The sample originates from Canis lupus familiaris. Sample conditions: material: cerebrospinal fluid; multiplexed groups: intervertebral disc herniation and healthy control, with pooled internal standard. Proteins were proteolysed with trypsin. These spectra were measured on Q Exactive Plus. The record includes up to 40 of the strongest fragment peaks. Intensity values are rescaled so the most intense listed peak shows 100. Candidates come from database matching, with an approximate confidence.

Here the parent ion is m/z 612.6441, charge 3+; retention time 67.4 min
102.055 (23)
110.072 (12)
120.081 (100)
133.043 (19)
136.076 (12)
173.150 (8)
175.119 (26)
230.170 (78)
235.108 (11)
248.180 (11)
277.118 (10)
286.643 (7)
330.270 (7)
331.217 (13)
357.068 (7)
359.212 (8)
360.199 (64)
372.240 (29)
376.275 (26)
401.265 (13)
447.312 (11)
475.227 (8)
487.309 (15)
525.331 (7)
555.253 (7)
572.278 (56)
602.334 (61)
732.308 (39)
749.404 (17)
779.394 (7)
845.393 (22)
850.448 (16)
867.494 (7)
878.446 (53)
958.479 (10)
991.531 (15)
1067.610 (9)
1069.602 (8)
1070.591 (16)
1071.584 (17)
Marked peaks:
175.12,y1
360.20,y3
475.23,y4
572.28,y5
286.64,y5++
732.31,y6
845.39,y7
958.48,y8
487.31,b2
602.33,b3
749.40,b4
878.45,b5
991.53,b6
555.25,y5-NH3
330.27,a1
850.45,a5
277.12,int FE
102.06,E immonium
120.08,F immonium
133.04,C(cam) immonium
230.17,tag ion
Proposed peptide: K[+229.1629]EDFELLC[+57.0215]PDGQR [firm, 99%]
PTMs: a TMT 6/10/11-plex tag on K1 and carbamidomethylation on C8
Molecular formula: C76[13C]4H127N20[15N]O26S
Theoretical neutral mass: 1834.9086 Da
Error: +1.0 ppm
Intensity explained: 74%
Bond coverage: 10 of 12
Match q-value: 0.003
Source protein: Serotransferrin (INHCA, A0A8C0TKF4)
Species: Canis lupus
Residues the ladder does not order: K1-E2, G11-Q12